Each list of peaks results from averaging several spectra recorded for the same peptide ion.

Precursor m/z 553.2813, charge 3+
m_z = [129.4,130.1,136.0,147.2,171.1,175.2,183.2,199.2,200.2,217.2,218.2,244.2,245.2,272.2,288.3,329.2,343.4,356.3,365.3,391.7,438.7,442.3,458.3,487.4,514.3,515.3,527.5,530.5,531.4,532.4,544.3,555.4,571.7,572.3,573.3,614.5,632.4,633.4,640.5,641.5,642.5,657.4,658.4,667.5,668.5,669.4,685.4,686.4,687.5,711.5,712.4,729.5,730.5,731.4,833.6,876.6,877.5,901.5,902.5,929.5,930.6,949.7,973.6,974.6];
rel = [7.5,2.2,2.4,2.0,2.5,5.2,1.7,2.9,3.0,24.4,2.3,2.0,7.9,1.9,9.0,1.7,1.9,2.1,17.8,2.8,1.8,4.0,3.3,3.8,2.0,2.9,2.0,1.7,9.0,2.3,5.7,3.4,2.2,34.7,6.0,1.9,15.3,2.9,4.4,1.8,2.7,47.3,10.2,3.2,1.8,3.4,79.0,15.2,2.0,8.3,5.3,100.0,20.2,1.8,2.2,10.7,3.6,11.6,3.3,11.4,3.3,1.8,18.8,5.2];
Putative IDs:
- RDGEGGLPFPTNEIR, 99%
Mods: none; Calculated monoisotopic mass: 1656.8220 Da
Peaks accounted for:
729.5 y6+
685.4 b7+
572.3 b6+ or y10++
730.5 y6+ iso1
973.6 y8+
365.3 y6++
632.4 y5+
686.4 b7+ iso1
901.5 a9+
929.5 b9+
876.6 y7+
531.4 y4+
288.3 y2+
711.5 y6-H2O+
175.2 y1+
974.6 y8+ iso1
877.5 y7+ iso1
458.3 b4+
930.6 b9+ iso1
667.5 b7-H2O+
515.3 b5+
633.4 y5+ iso1
391.7 b8++
532.4 y4+ iso1
272.2 b2+
668.5 b7-H2O+ iso1
329.2 b3+

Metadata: The analysed material came from Zea mays. Fragmentation method: HCD. Expect fragment mass errors of up to 0.5 m/z.